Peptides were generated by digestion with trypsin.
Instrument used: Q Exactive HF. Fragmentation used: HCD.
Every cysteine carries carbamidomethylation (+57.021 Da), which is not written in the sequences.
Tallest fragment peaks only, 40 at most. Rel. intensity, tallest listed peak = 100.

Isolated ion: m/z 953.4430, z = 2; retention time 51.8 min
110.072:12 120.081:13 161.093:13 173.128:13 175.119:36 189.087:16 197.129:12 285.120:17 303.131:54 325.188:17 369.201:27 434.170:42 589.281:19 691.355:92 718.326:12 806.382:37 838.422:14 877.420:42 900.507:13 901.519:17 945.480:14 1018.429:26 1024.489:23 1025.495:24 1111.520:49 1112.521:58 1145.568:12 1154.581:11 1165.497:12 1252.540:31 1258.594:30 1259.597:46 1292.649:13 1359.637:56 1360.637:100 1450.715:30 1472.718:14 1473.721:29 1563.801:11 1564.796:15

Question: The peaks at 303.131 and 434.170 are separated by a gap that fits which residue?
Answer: The residue mass of methionine (M) is 131.040, which matches the gap of 131.039.

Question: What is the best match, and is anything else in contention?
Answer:
#1 SSQMITFSFAN(+0.98)GGVATMR 0.99

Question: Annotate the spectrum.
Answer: [(120.081, "Imm-F"), (175.119, "y1"), (285.120, "b3-H2O"), (303.131, "b3"), (434.170, "b4"), (691.355, "y7"), (806.382, "y8"), (877.420, "y9"), (1024.489, "y10"), (1025.495, "y10 isotope"), (1111.520, "y11"), (1112.521, "y11 isotope"), (1258.594, "y12"), (1259.597, "y12 isotope"), (1359.637, "y13"), (1472.718, "y14")]

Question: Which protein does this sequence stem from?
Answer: PGM2 protein (PGM2, A6QQ11), residues 556 to 573.

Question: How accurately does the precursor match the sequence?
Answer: By calculation the m/z is 953.4453, which means an error of -2.4 ppm.